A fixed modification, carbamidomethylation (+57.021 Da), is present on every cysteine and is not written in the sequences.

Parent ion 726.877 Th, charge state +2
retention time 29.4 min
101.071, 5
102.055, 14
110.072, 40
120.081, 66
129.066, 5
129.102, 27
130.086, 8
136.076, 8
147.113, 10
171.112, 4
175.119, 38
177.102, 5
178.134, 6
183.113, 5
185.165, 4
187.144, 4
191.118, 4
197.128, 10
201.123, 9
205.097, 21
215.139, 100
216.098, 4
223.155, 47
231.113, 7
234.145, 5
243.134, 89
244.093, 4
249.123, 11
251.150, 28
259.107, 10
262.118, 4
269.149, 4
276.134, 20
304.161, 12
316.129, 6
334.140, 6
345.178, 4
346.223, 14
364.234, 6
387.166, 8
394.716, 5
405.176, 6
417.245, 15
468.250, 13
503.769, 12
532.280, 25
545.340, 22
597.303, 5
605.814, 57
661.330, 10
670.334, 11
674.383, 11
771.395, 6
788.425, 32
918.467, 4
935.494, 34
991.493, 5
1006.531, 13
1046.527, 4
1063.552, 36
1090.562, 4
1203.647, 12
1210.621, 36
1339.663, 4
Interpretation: IEFGAFNEKLER (prob. 0.99)
Formula: C66H101N17O20
Monoisotopic mass: 1451.7409 Da
Cleavages seen: 11 of 11
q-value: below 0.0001
Organism: Aliivibrio salmonicida
Precursor neutral mass: 1451.739 Da
Ions assigned: {"int GA-CO": 101.071, "imm. E": 102.055, "imm. F": 120.081, "int GA": 129.066, "y1": 175.119, "int FG-CO": 177.102, "int FG": 205.097, "a2": 215.139, "int NE-CO": 216.098, "b2": 243.134, "int NE": 244.093, "int FN": 262.118, "int FGA": 276.134, "y2": 304.161, "int EFG-H2O": 316.129, "int EFG": 334.140, "y6(2+)": 394.716, "int EFGA": 405.176, "y3": 417.245, "y7(2+)": 468.250, "y8(2+)": 503.769, "y9(2+)": 532.280, "y4": 545.340, "y10-NH3(2+)": 597.303, "y10(2+)": 605.814, "y11-H2O(2+)": 661.330, "y11(2+)": 670.334, "y5": 674.383, "y6-NH3": 771.395, "y6": 788.425, "y7-NH3": 918.467, "y7": 935.494, "y8": 1006.531, "y9-NH3": 1046.527, "y9": 1063.552, "y10": 1210.621, "y11": 1339.663}

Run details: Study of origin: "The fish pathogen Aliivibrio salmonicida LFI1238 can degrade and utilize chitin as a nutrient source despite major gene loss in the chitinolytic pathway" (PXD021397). The sample under study is from Aliivibrio salmonicida LFI1238. Cultures in minimal medium with 1% beta-chitin harvested at mid-exponential phase; supernatant, pellet and chitin-bound fractions; BugBuster lysis, TCA precipitation, short SDS-gel cleanup, in-gel trypsin digestion, C18 ZipTip; label-free LC-MS/MS on Q Exactive. Experimental condition: strain: LFI1238; medium: minimal medium with 1% beta-chitin as sole carbon source; time: mid-exponential phase. Proteins were digested with trypsin. Acquired on Q Exactive with HCD.